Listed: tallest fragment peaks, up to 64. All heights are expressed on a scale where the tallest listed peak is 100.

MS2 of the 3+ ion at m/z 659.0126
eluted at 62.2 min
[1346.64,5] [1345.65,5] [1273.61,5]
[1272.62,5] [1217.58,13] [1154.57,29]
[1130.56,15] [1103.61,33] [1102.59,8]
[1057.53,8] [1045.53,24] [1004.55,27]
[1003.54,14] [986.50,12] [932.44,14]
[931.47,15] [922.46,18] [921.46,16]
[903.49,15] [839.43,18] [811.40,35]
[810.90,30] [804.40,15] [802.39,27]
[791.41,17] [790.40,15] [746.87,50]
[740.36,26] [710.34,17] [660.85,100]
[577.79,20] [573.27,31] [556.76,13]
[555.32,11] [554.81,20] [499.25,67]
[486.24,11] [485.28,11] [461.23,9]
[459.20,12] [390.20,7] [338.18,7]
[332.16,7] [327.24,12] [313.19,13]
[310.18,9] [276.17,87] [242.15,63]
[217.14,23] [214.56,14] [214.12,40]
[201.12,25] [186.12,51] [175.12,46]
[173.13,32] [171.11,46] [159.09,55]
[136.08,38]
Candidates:
1) LGALQGDPDALTLYRDTR (very high)
Mods: none | Molecular formula: C85H139N25O29 | Calculated mass: 1974.0171 Da | Bond coverage: 9 of 17 | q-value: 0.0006 | Taxon: Mus musculus | Observed mass: 1974.016 Da | Residues the ladder does not order: G6-D7, P8-D9, A10-D16
Fragment assignments:
[1346.64,5][none] [1345.65,5][none] [1273.61,5][none]
[1272.62,5][none] [1217.58,13][none] [1154.57,29][none]
[1130.56,15][none] [1103.61,33][none] [1102.59,8][none]
[1057.53,8][none] [1045.53,24][none] [1004.55,27][none]
[1003.54,14][none] [986.50,12][none] [932.44,14][none]
[931.47,15][y17++] [922.46,18][none] [921.46,16][none]
[903.49,15][none] [839.43,18][none] [811.40,35][y14++ iso1]
[810.90,30][y14++] [804.40,15][none] [802.39,27][y14-NH3++]
[791.41,17][none] [790.40,15][none] [746.87,50][y13++]
[740.36,26][none] [710.34,17][none] [660.85,100][y11++]
[577.79,20][none] [573.27,31][none] [556.76,13][none]
[555.32,11][none] [554.81,20][y9++] [499.25,67][none]
[486.24,11][none] [485.28,11][none] [461.23,9][none]
[459.20,12][none] [390.20,7][none] [338.18,7][none]
[332.16,7][none] [327.24,12][none] [313.19,13][internal-ALQ]
[310.18,9][none] [276.17,87][y2] [242.15,63][b3]
[217.14,23][none] [214.56,14][none] [214.12,40][none]
[201.12,25][none] [186.12,51][none] [175.12,46][y1]
[173.13,32][none] [171.11,46][b2] [159.09,55][none]
[136.08,38][imm. Y]
Likely co-fragmented peptide: STGSFVGELMYK, charge 2, m/z 659.82; its peaks: 310.18 is y2 | 740.36 is y6 | 839.43 is y7 | 986.50 is y8 | 1130.56 is y10

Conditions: The biological source of the sample is Mus musculus. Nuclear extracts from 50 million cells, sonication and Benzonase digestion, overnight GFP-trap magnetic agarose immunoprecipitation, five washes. Sample conditions: material: nuclear extract; extract: GFP-trap immunoprecipitate. Proteolysis was carried out with trypsin. The mass spectrometer used was Q Exactive HF-X, with HCD as the fragmentation method.